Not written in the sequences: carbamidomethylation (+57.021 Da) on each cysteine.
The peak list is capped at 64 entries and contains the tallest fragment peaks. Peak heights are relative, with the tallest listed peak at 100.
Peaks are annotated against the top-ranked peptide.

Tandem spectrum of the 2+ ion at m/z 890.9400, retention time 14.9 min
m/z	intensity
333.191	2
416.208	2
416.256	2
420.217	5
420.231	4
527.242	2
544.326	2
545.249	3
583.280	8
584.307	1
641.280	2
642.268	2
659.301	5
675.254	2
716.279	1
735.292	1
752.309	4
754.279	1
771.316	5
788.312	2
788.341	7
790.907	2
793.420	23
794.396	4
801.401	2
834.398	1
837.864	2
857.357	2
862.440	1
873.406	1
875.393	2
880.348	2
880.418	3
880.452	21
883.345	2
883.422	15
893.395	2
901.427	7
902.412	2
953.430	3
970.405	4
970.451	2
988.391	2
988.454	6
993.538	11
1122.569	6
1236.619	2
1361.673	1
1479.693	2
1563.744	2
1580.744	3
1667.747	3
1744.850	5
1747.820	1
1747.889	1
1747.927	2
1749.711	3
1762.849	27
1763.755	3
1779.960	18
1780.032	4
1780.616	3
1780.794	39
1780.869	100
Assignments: 333.19 is y3 +TGR; 420.22 is y4 +S; 583.28 is y5 +Y; 793.42 is y7 +PI; 880.45 is y8 +S; 993.54 is y9 +L; 1122.57 is y10 +E; 1236.62 is y11 +N; 1479.69 is y13 +NE; 1580.74 is y14 +T; 834.40 is y15^2 +S; 416.21 is b4; 545.25 is b5 +E; 659.30 is b6 +N; 788.34 is b7 +E; 901.43 is b8 +L; 988.45 is b9 +S; 1361.67 is b12 +PIY; 862.44 is y8-H2O; 1563.74 is y14-NH3; 527.24 is b5-H2O; 641.28 is b6-H2O; 642.27 is b6-NH3; 771.32 is b7-NH3; 883.42 is b8-H2O; 970.45 is b9-H2O; 1780.87 is precursor
First choice: ISTNENELSPIYSTGR 99%
Modifications: none; Elemental formula: C75H121N21O29; Calculated monoisotopic mass: 1779.8639 Da; Share of listed intensity explained: 60%; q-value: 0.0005; Measured neutral mass: 1779.865 Da

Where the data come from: Peptides were produced with trypsin as the protease. Acquisition: CID on autoflex.